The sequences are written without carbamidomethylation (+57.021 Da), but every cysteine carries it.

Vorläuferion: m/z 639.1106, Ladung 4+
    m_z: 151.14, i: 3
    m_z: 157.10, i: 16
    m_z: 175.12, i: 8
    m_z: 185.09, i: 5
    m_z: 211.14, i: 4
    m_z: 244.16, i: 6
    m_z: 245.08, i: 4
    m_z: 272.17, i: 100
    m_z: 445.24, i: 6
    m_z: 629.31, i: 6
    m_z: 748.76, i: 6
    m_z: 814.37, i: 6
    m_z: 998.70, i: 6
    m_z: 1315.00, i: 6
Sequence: SPLFFVDKIQKPLLIGQGANDPR [0.90]
Calculated monoisotopic mass: 2552.4115 Da
Mass error: +0.7 ppm
Explained intensity: 83%
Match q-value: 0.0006
Neutral mass: 2552.413 Da
Residues the ladder does not order: S1-P2, L3-F4, F5-I15, G16-Q17, G18-D21
Annotated peaks:
157.10 a2
175.12 y1
185.09 b2
211.14 PL internal
272.17 y2
445.24 b4
629.31 y6
814.37 y8

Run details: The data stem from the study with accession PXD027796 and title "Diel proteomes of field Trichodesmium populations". The sample: organism: Trichodesmium; material: colonies of mixed morphology; setting: open ocean surface, subtropical Atlantic; extract: SDS protein extract, tryptic digest. Proteolysis: trypsin. Spectra were acquired on Q Exactive HF.